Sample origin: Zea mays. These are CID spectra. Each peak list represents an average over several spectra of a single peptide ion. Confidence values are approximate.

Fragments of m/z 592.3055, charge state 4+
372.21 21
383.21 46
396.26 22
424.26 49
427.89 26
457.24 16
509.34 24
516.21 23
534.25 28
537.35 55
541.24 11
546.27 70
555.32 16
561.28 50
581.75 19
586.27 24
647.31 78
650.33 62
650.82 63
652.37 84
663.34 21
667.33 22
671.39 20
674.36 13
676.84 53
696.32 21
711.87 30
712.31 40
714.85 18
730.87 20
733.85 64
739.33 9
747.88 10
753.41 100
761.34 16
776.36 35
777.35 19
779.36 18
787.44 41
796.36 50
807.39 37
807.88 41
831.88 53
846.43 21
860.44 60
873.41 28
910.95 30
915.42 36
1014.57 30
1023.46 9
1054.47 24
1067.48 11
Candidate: RPGLLDTFDQRPPPETYAHR [firm]
PTMs: none
Explained intensity: 52%
Bond coverage: 11 of 19
Order not shown by the fragments: R1-L4, D9-R11, A18-R20
Ion assignments:
y3 383.21
y4 546.27
y5 647.31
y6 776.36
y7 873.41
y12++ 733.85
y13++ 807.39
y15++ 915.42
b4 424.26
b5 537.35
b6 652.37
b7 753.41
b11++ 650.33
b15++ 860.44
b16++ 910.95
y11-H2O++ 667.33
a4 396.26
y6 iso1 777.35
y13++ iso1 807.88